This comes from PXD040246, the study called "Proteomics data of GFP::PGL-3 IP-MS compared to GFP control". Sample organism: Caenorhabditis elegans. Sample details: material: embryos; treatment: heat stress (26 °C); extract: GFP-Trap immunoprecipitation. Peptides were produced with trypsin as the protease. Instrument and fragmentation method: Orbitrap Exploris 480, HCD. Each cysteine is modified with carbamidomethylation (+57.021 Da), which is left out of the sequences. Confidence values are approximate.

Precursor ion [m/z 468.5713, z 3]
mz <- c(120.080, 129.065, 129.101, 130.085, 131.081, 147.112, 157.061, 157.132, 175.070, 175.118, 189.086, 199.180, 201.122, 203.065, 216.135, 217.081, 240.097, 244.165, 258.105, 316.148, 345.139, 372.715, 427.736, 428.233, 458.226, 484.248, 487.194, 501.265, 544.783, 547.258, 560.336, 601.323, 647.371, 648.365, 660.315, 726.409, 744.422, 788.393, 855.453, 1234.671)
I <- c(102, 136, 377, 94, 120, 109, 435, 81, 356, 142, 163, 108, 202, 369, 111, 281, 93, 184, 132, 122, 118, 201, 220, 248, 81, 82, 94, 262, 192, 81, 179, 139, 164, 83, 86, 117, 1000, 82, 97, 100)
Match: SDLSEQPSTSKPK [99%]
PTMs: none | Monoisotopic mass: 1402.6940 Da | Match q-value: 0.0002 | Organism: Caenorhabditis elegans | Observed mass: 1402.692 Da | Order not shown by the fragments: S1-D2, E5-Q6, T9-K11
Fragment annotation:
y1	147.11
y2	244.17
y5	560.34
y6	647.37
y7	744.42
y7++	372.72
y9++	501.27
y10++	544.78
y11++	601.32
b2	203.07
b3	316.15
y1-H2O	129.10
y1-NH3	130.09
y7-H2O	726.41
y8-NH3	855.45
y8-H2O++	427.74
y8-NH3++	428.23
a2	175.07
int. ST	189.09
int. LS	201.12
int. SK	216.14
int. SE	217.08
int. SEQ	345.14
int. LSEQ	458.23